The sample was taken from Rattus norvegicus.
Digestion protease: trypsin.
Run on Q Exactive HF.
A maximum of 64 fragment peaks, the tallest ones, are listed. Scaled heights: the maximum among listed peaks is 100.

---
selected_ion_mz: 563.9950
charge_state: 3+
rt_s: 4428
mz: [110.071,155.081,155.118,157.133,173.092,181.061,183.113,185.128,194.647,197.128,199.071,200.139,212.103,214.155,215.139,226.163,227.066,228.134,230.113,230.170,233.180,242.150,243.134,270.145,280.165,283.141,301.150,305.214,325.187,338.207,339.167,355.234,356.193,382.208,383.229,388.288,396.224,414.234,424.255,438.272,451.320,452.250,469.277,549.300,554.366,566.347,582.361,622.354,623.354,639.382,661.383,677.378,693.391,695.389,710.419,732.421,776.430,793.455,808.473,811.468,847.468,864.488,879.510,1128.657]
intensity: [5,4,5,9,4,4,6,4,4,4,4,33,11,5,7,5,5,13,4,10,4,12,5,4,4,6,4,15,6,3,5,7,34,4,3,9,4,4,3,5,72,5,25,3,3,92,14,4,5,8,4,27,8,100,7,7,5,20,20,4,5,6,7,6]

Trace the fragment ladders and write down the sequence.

With a charge of 3+, the precursor at m/z 563.9950 amounts to 1688.963 Da as a neutral molecule.

From a start of water plus a proton (19.018), the y ions read from the C-terminal end:
y1 451.320: +432.302 = K(+304.21)
y2 566.347: +115.027 = D
y3 695.389: +129.042 = E
y4 808.473: +113.084 = L/I
y5 879.510: +71.037 = A
Delta (MH+ - last y): 810.46 = a gap of unknown composition

Series: b; read from: N-terminus; start: a proton (1.007):
b2 228.134: +227.127 = a gap (could be A + R, or L/I + N, or Q + V, in either order)
b3 356.193: +128.059 = Q
b4 469.277: +113.084 = L/I
b5 582.361: +113.084 = L/I
b6 639.382: +57.021 = G
b7 710.419: +71.037 = A
b8 811.468: +101.049 = T

What the steps support is <gap 227.127>QLLGATALEDK[TMTpro]; they leave the rest open. Each L may be isoleucine.

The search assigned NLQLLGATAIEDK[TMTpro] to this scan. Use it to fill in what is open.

The gap of 227.127 is NL, calculated 227.127.
Whole peptide: calculated 1688.963 Da, measured 1688.963.

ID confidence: very strong
Assignments:
ion	m/z
int. AT-H2O	155.081
int. AI-CO	157.133
int. AT	173.092
int. AI	185.128
a2	200.139
int. GAT-H2O	212.103
int. LQ-CO	214.155
int. IE-CO	215.139
y1²⁺	226.163
b2	228.134
int. GAT	230.113
int. LQ	242.150
int. IE	243.134
int. GATA	301.150
whole tag	305.214
b3-NH3	339.167
int. LQL	355.234
b3	356.193
y4-NH3²⁺	396.224
y1	451.320
b4-NH3	452.250
b4	469.277
a5	554.366
y2	566.347
b5	582.361
b6-NH3	622.354
b6	639.382
y3-H2O	677.378
b7-NH3	693.391
y3	695.389
b7	710.419
b8-H2O	793.455
y4	808.473
b8	811.468
b9-H2O	864.488
y5	879.510